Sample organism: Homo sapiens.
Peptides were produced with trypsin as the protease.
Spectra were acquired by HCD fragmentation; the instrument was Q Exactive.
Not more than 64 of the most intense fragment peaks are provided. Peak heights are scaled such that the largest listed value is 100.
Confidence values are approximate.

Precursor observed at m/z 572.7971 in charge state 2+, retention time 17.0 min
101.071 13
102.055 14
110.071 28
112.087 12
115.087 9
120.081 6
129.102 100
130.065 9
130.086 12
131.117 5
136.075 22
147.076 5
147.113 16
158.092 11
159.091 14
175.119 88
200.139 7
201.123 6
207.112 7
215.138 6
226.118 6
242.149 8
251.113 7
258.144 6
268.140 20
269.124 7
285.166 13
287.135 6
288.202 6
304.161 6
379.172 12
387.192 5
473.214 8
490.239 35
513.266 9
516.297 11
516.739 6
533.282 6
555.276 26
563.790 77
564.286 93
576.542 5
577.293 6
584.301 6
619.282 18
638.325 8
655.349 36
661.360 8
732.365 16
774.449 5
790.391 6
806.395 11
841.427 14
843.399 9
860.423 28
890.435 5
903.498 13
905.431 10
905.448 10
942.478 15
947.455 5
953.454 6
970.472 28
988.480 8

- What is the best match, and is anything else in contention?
  QRQLEWER
Probability: 99%
Other candidates: none

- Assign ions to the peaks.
  101.071 a1
102.055 E immonium
112.087 R-NH3 immonium
158.092 y1-NH3
159.091 W immonium
175.119 y1
242.149 int. QL
268.140 b2-NH3
285.166 b2
287.135 y2-NH3
304.161 y2
473.214 y3-NH3
490.239 y3
563.790 precursor-H2O(2+)
564.286 precursor-NH3(2+)
619.282 y4
638.325 b5-NH3
655.349 b5
732.365 y5
841.427 b6
843.399 y6-NH3
860.423 y6
942.478 a7
953.454 b7-NH3
970.472 b7

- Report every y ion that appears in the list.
  y1, y2, y3, y4, y5 and y6.